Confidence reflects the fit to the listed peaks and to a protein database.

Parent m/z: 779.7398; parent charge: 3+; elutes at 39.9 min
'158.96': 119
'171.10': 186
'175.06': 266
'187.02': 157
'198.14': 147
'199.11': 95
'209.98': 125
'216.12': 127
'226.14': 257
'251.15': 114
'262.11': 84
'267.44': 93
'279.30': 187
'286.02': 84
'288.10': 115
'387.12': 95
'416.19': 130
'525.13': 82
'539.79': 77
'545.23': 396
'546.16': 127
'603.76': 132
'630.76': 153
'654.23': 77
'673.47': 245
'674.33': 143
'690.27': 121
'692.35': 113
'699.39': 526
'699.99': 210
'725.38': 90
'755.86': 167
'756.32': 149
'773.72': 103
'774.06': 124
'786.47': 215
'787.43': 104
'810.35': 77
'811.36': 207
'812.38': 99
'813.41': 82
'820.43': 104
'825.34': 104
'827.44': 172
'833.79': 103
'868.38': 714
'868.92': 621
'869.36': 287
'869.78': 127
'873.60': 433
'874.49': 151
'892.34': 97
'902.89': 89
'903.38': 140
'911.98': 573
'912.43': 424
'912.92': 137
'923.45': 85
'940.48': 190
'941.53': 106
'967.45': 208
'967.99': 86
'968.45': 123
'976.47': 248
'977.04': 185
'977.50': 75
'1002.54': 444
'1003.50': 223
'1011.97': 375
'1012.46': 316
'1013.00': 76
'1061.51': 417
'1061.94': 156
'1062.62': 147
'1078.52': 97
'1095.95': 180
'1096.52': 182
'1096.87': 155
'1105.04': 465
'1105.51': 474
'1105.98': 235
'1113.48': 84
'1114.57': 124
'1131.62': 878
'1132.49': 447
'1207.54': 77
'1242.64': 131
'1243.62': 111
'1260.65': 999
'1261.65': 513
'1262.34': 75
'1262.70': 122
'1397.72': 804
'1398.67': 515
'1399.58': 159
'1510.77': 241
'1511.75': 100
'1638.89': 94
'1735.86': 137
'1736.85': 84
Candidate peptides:
- KSVAESPQLHEEESLKEQLR [99%]
Molecular formula: C99H165N29O36
Monoisotopic mass: 2336.1972 Da
Share of listed intensity explained: 60%
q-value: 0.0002
Residues whose order the peaks leave open: none
Fragment assignments: y(1) 175.06, b(2)-18 198.14, b(2) 216.12, y(2) 288.10, y(3) 416.19, y(4) 545.23, y(4) 13C 546.16, b(11)^2 603.76, y(10)^2 630.76, y(5) 673.47, b(7) or y(11)^2 699.39, y(12)^2 755.86, parent-18^3 774.06, y(6) 786.47, y(6) 13C 787.43, b(8)-17 810.35, b(8) 827.44, y(14)^2 868.38, y(7) 873.60, y(7) 13C 874.49, y(15)^2 911.98, b(9)-17 923.45, b(9) 940.48, b(9) 13C 941.53, y(16)^2 976.47, y(8) 1002.54, y(8) 13C 1003.50, y(17)^2 1011.97, y(18)^2 1061.51, y(19)^2 1105.51, y(9)-17 1114.57, y(9) 1131.62, y(9) 13C 1132.49, y(10)-18 1242.64, y(10)-18 13C 1243.62, y(10) 1260.65, y(10) 13C 1261.65, y(11) 1397.72, y(11) 13C 1398.67, y(12) 1510.77, y(12) 13C 1511.75, y(13) 1638.89, y(14) 1735.86, y(14) 13C 1736.85

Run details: enzyme=trypsin. Fragmentation was carried out by HCD. Expect fragment mass errors of up to 0.5 m/z.